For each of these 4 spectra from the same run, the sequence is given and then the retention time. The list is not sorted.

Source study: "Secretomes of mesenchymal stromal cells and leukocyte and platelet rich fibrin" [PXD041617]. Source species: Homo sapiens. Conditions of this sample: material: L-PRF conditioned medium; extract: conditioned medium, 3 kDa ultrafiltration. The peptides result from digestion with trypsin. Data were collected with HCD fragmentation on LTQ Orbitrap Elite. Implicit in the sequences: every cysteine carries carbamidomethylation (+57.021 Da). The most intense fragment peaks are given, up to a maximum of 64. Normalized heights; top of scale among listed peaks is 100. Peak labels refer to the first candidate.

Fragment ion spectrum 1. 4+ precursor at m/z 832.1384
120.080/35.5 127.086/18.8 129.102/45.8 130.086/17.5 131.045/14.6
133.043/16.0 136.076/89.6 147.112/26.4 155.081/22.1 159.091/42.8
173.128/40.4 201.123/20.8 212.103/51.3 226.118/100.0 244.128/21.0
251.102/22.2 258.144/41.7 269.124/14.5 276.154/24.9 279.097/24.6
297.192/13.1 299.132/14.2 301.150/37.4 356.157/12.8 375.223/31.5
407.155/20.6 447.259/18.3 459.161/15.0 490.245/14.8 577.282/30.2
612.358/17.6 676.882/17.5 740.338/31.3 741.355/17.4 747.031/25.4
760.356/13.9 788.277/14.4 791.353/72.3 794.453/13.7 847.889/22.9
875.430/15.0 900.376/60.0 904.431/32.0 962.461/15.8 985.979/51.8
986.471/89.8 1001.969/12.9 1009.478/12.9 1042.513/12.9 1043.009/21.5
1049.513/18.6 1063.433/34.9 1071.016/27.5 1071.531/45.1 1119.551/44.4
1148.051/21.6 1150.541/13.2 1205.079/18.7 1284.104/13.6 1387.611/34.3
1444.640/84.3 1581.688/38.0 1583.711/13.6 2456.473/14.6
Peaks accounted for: 226.118 (b2-H2O) | 136.076 (imm(Y)) | 1444.640 (y12) | 791.353 (y13^2) | 900.376 (y7) | 985.979 (y16^2) | 212.103 (int(PN)) | 129.102 (y1-H2O) | 1119.551 (y19^2) | 258.144 (y2-H2O) | 1581.688 (y13) | 301.150 (b3) | 1063.433 (y8) | 1387.611 (y11) | 904.431 (y15^2) | 375.223 (y3) | 740.338 (y6) | 577.282 (y5) | 1071.016 (y18^2) | 147.112 (y1) | 276.154 (y2) | 847.889 (y14^2) | 251.102 (int(YS)) | 155.081 (int(GP)) | 1148.051 (y20^2) | 1043.009 (y17^2 iso1) | 244.128 (b2) | 127.086 (int(GP-CO)) | 1205.079 (y21^2) | 447.259 (int(GLYL)) | 130.086 (y1-NH3) | 133.043 (imm(C(cam))) | 459.161 (int(PNSC)) | 490.245 (y4) | 131.045 (b1) | 269.124 (int(GPN)) | 299.132 (int(PNS)) | 1284.104 (y23^2) | 1042.513 (y17^2) | 1009.478 (b20-H2O^2) | 356.157 (int(GPNS))
ID: (+43.01)-SLGPNSCSANGPGLYLIHGPNLYCYSDVEK (prob. 85%)
tR = 132.0 min

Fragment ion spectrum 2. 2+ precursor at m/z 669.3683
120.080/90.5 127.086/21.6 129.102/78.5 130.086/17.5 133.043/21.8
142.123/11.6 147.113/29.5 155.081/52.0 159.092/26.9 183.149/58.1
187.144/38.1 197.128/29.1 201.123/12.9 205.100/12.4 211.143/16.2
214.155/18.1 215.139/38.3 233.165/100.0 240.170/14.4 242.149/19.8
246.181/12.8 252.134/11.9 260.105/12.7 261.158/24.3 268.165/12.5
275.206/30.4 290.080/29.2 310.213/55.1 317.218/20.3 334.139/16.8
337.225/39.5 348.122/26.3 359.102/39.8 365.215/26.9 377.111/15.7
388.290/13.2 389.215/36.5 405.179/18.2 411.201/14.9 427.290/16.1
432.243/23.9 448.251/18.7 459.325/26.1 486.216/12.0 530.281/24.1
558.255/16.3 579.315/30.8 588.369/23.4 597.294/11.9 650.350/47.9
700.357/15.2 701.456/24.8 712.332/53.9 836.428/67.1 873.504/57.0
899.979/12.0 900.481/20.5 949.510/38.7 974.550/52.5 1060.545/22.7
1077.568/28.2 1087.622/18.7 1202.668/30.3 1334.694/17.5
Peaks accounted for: 233.165 (a2) | 120.080 (imm(F)) | 129.102 (y1-H2O) | 836.428 (y7) | 650.350 (y6) | 949.510 (y8) | 389.215 (b3) | 579.315 (y5) | 147.113 (y1) | 1077.568 (y9) | 159.092 (imm(W)) | 261.158 (b2) | 530.281 (y9-H2O^2) | 432.243 (y4) | 1060.545 (y9-NH3) | 317.218 (y3) | 405.179 (int(AFDA)) | 130.086 (y1-NH3) | 334.139 (int(AFD)) | 246.181 (y2)
ID: FIQLWAFDAVK (prob. 99%)
tR = 134.6 min

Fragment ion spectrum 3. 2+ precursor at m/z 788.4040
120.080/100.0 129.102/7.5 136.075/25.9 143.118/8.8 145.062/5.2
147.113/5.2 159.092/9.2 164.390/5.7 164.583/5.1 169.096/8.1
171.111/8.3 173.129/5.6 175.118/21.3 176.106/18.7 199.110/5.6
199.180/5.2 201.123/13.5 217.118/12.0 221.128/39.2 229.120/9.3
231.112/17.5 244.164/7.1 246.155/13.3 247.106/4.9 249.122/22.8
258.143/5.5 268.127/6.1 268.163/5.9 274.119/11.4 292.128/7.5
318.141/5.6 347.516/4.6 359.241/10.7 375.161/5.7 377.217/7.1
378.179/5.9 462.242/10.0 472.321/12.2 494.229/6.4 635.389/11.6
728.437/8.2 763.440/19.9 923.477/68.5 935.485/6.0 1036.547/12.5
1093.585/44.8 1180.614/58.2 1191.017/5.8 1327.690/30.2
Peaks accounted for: 120.080 (imm(F)) | 923.477 (y7) | 1180.614 (y10) | 1093.585 (y9) | 221.128 (a2) | 1327.690 (y11) | 136.075 (imm(Y)) | 249.122 (b2) | 175.118 (y1) | 763.440 (y6) | 231.112 (b2-H2O) | 246.155 (y2) | 1036.547 (y8) | 472.321 (y4) | 635.389 (y5) | 359.241 (y3) | 462.242 (y7^2) | 143.118 (int(GI-CO)) | 171.111 (int(GI)) | 292.128 (int(QY)) | 378.179 (b3-H2O) | 258.143 (int(SGI)) | 145.062 (int(SG))
ID: FTFSGICQYLLAR (prob. 99%)
tR = 136.9 min

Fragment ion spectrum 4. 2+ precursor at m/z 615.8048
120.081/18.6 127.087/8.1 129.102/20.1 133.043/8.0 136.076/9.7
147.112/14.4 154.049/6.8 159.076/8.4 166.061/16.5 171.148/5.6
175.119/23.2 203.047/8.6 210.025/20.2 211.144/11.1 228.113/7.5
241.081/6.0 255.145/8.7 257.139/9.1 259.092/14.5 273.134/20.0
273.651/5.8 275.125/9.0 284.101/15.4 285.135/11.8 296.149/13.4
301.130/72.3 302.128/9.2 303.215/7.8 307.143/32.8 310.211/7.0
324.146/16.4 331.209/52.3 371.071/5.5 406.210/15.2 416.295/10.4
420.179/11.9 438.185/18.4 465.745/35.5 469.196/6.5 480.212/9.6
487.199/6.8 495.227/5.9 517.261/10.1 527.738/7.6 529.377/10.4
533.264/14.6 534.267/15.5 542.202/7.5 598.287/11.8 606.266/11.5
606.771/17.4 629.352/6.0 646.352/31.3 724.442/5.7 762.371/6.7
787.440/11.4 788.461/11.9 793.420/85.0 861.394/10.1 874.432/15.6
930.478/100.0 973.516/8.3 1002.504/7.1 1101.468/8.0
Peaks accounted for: 930.478 (y8) | 793.420 (y7) | 301.130 (b2) | 331.209 (y3) | 465.745 (y8^2) | 646.352 (y6) | 175.119 (y1) | 273.134 (a2) | 120.081 (imm(F)) | 438.185 (b3) | 534.267 (y9^2) | 533.264 (y5) | 420.179 (b3-H2O) | 285.135 (int(HF)) | 136.076 (imm(Y)) | 257.139 (int(HF-CO)) | 275.125 (int(HH))
ID: YHHFISDGVR (prob. 99%)
tR = 25.5 min